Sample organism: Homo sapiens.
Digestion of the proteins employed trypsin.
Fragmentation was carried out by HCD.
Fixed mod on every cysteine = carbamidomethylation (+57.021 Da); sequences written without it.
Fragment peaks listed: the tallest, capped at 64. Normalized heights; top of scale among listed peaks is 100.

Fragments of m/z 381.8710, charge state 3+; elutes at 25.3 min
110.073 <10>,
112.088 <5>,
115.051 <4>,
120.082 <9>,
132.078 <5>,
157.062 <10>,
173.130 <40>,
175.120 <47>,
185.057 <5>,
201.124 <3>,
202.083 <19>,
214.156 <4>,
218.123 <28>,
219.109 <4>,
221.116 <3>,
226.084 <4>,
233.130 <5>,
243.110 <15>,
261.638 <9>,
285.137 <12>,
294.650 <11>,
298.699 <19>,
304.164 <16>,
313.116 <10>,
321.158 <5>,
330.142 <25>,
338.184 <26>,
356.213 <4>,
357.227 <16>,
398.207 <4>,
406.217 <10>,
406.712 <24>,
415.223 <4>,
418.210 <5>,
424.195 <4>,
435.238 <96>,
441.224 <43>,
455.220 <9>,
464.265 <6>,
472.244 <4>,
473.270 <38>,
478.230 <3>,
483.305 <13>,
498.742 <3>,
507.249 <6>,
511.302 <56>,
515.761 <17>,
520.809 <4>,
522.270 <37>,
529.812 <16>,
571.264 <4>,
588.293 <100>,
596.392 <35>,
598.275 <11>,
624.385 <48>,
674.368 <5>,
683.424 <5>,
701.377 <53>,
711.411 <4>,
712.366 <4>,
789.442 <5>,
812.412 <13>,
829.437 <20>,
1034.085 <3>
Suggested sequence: ISNQIFHER
Estimated confidence: confident
Chemical formula: C50H78N16O15
Calculated monoisotopic mass: 1142.5833 Da
Mass error: +6.9 ppm
Bonds covered: 8 of 8
Protein match: WD repeat-containing protein 25 (WDR25, Q64LD2)
Position in protein: 418-426
Observed mass: 1142.591 Da
Order not shown by the fragments: none
Explained peaks: 110.073 = immonium H | 112.088 = immonium R-NH3 | 120.082 = immonium F | 173.130 = a2 | 175.120 = y1 | 201.124 = b2 | 202.083 = int SN | 221.116 = y3^2 | 243.110 = int NQ | 285.137 = int FH | 294.650 = y4^2 | 304.164 = y2 | 330.142 = int SNQ | 406.217 = y6-H2O^2 | 406.712 = y6-NH3^2 | 415.223 = y6^2 | 424.195 = y3-NH3 | 441.224 = y3 | 472.244 = y7^2 | 507.249 = y8-NH3^2 | 515.761 = y8^2 | 571.264 = y4-NH3 | 588.293 = y4 | 701.377 = y5 | 812.412 = y6-NH3 | 829.437 = y6